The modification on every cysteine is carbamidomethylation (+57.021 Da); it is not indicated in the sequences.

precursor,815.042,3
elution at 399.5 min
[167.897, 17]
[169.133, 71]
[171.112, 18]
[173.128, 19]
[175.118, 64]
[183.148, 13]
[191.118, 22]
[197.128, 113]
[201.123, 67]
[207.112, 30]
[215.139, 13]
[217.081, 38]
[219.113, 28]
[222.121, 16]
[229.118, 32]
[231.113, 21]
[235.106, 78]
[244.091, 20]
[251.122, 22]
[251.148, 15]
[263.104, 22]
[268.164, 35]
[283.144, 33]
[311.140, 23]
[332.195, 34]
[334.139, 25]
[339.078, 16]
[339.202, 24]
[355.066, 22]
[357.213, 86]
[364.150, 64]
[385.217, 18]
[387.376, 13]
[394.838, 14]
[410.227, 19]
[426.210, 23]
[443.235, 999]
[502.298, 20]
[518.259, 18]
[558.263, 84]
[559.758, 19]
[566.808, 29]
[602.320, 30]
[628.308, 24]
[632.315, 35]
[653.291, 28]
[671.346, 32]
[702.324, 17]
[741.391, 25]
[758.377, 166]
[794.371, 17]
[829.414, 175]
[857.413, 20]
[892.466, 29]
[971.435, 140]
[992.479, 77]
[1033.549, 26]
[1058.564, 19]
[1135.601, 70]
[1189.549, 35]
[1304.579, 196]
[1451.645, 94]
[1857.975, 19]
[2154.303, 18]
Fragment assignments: 175.12 is y1 | 191.12 is int(FA-CO) | 201.12 is a2 | 207.11 is int(YA-CO) | 219.11 is int(FA) | 222.12 is y4(2+) | 229.12 is b2 | 235.11 is int(YA) | 244.09 is int(DQ) | 263.10 is int(DF) | 283.14 is int(FY-CO) | 311.14 is int(FY) | 334.14 is int(DFA) | 385.22 is b3 | 426.21 is y4-NH3 | 443.24 is y4 | 558.26 is y5 | 559.76 is b9(2+) | 628.31 is b5 | 671.35 is y6 | 741.39 is b6 | 758.38 is y7 | 829.41 is y8 | 971.44 is b8 | 992.48 is y9 | 1189.55 is b10 | 1304.58 is b11 | 1451.65 is b12
Best hit: DIRDQLDDFADFYASLDPGNR (99%)
Calculated monoisotopic mass: 2442.1088 Da
Cleavages seen: 15 of 20
From protein: Transcriptional activator protein Pur-alpha (TRIADDRAFT_51711, B3RKP5)
Protein positions: 108-128
Neutral mass: 2442.104 Da
Order not shown by the fragments: D1-I2, D4-Q5, P18-N20

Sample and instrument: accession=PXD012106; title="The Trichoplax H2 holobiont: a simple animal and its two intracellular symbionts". Organism: Trichoplax sp. H2. The sample: material: whole animals. Enzyme: trypsin. How were the spectra acquired? On Q Exactive, using HCD.